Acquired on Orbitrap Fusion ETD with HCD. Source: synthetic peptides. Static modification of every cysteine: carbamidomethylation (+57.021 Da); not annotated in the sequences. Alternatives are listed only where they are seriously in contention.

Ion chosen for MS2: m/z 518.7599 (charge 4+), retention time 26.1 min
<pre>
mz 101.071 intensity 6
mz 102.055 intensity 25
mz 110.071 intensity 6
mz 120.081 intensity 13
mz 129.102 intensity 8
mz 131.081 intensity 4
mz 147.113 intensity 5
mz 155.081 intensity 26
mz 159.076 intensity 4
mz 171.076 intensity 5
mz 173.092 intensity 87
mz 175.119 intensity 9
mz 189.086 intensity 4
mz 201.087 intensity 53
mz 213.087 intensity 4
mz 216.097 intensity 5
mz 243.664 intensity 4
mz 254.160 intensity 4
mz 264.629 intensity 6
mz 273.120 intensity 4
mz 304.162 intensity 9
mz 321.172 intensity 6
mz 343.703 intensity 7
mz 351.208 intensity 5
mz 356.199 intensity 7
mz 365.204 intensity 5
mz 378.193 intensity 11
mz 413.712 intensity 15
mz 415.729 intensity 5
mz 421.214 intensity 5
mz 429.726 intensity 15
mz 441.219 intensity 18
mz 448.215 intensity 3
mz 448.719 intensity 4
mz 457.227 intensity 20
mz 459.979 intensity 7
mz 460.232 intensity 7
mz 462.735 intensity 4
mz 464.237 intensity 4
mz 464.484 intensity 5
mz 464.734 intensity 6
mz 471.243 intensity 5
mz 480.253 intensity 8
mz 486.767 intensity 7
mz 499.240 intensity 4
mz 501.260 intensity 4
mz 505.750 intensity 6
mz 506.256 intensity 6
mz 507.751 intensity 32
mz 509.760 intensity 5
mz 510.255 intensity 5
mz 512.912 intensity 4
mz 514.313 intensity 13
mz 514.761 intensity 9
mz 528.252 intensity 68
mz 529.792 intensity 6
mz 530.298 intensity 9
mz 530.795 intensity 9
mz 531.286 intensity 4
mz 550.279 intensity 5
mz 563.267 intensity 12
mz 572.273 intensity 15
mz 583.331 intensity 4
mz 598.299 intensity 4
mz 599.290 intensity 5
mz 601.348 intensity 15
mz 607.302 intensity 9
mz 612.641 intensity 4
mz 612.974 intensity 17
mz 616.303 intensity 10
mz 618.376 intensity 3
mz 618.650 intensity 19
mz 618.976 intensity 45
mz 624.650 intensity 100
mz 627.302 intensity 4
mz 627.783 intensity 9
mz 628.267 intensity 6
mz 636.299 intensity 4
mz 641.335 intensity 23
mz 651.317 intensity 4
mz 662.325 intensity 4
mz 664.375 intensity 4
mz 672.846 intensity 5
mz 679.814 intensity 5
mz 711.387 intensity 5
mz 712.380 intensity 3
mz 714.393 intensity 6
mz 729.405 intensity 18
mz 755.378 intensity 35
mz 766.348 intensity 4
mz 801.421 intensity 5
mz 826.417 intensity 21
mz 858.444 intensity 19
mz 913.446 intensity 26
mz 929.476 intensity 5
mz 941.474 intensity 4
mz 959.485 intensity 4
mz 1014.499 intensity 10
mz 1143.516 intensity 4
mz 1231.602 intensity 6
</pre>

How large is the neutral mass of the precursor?
Mass (neutral) 2071.010 Da, computed as (m/z − 1.00728) × 4.

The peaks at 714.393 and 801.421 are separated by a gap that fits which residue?
The separation is 87.028, consistent with serine (S) at residue mass 87.032.

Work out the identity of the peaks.
175.119 -> y1 +R, 304.162 -> y2 +E, 441.219 -> y3 +H, 528.252 -> y4 +S, 264.629 -> y4^2, 641.335 -> y5 +I, 321.172 -> y5^2, 755.378 -> y6 +N, 378.193 -> y6^2, 826.417 -> y7 +A, 413.712 -> y7^2, 913.446 -> y8 +S, 457.227 -> y8^2, 1014.499 -> y9 +T, 507.751 -> y9^2, 572.273 -> y10^2 +E, 636.299 -> y11^2 +Q, 679.814 -> y12^2 +S, 624.650 -> y16^3, 201.087 -> b2 +AE, 714.393 -> b6, 801.421 -> b7 +S, 929.476 -> b8 +Q, 448.719 -> y8-17^2, 499.240 -> y9-17^2, 563.267 -> y10-18^2, 627.302 -> y11-18^2, 627.783 -> y11-17^2, 173.092 -> a2, 131.081 -> internal SA-28, 159.076 -> internal SA, 171.076 -> internal TS-18, 189.086 -> internal TS, 216.097 -> internal SQ, 254.160 -> internal PR, 273.120 -> internal SAN, 514.313 -> internal PRLF, 601.348 -> internal PRLFS, 729.405 -> internal PRLFSQ, 101.071 -> Q immonium, 102.055 -> E immonium, 110.071 -> H immonium, 120.081 -> F immonium

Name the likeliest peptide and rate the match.
1. AEPRLFSQETSANISHER (99%)

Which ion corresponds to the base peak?
The signal at m/z 624.650 corresponds to y16^3, namely the last 16 residues (PRLFSQETSANISHER), charge 3+.

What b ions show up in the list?
b2, b6, b7 and b8.

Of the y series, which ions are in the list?
y1, y2, y3, y4, y5, y6, y7, y8, y9, y10, y11, y12 and y16.